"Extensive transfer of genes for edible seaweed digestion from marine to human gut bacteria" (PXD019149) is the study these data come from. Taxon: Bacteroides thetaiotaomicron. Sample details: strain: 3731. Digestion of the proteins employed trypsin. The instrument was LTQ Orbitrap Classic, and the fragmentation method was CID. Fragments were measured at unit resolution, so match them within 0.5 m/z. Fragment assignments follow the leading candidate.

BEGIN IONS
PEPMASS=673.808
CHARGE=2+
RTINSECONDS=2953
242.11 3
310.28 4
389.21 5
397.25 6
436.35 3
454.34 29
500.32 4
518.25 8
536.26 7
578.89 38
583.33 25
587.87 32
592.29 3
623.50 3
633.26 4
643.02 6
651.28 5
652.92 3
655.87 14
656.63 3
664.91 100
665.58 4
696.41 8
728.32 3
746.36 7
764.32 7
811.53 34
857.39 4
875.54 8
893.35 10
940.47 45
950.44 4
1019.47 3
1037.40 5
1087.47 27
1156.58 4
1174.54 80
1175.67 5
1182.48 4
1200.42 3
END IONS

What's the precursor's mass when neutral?
With 1.00728 as the proton mass, (m/z − 1.00728) × 2 = 1345.601 Da.

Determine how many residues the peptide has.
Peptide length = 12 residues.

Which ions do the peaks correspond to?
y2 310.28, y3 397.25, y4 454.34, y5 583.33, y6 696.41, y7 811.53, y8 940.47, y9 1087.47, y10 1174.54, y10++ 587.87, y11++ 623.50, b5 536.26, b6 651.28, b7 764.32, b8 893.35, b9 950.44, b10 1037.40, b11 1200.42, y4-H2O 436.35, y10-H2O 1156.58, y10-H2O++ 578.89, b3-H2O 242.11, b4-H2O 389.21, b5-H2O 518.25, b6-H2O 633.26, b7-H2O 746.36, b8-H2O 875.54, b10-H2O 1019.47, b11-H2O 1182.48, parent-H2O++ 664.91, y10 isotope 1175.67

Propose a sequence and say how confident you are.
* TASFEDIEGSYK: confident

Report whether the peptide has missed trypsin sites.
None present.

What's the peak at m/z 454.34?
It is y4 at m/z 454.34: the last 4 residues (GSYK), charge 1+.